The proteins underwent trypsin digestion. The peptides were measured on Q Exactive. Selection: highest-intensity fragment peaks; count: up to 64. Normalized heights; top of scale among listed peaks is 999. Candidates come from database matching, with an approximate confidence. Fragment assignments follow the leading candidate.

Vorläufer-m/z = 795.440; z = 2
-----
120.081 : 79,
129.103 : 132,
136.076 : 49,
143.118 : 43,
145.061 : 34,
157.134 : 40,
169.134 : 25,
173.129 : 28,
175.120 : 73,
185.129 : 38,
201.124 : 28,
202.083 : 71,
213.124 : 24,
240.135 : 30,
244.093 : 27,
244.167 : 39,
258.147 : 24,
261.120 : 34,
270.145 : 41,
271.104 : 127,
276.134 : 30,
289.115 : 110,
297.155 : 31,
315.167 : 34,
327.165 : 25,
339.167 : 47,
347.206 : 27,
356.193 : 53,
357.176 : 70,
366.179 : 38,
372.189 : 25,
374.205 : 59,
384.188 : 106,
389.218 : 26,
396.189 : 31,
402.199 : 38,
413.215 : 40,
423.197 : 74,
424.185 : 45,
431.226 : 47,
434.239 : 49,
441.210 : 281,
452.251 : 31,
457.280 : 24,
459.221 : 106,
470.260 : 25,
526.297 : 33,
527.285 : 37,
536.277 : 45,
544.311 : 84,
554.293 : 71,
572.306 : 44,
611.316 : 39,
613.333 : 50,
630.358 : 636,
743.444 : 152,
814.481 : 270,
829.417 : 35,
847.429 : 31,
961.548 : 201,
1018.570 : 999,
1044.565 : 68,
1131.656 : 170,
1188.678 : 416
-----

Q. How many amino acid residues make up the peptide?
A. 17 residues long.

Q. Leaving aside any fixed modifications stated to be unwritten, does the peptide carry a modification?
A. No modifications to list.

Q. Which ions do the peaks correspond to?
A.
- y1, 175.120
- y3, 347.206
- y4, 434.239
- y6, 630.358
- y7, 743.444
- y8, 814.481
- y9, 961.548
- y10, 1018.570
- y11, 1131.656
- y12, 1188.678
- b2, 145.061
- b3, 202.083
- b4, 289.115
- b5, 402.199
- b6, 459.221
- b7, 572.306
- b10, 847.429
- y6-NH3, 613.333
- b4-H2O, 271.104
- b5-H2O, 384.188
- b6-H2O, 441.210
- b7-H2O, 554.293
- b8-H2O, 611.316
- b10-H2O, 829.417
- a4, 261.120
- a5, 374.205
- a6, 431.226
- a7, 544.311
- internal AI-CO, 157.134
- internal SL-CO, 173.129
- internal AI, 185.129
- internal SL, 201.124
- internal GSL-H2O, 240.135
- internal GSL, 258.147
- internal GFA, 276.134
- internal GGSL, 315.167
- internal IGFA, 389.218
- Imm-F, 120.081

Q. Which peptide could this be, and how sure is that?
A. SGGSLGIGFAIPVSTAR [near certain]

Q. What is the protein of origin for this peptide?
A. 2-alkenal reductase (VL15_35180, A0A0J5WHR0, Burkholderia cepacia), residues 260 to 276; the same sequence is also encoded elsewhere (other genes: 7).

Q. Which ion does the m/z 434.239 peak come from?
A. m/z: 434.239 | Ion: y4 | Description: the last 4 residues (STAR), charge 1+

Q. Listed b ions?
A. b2, b3, b4, b5, b6, b7 and b10.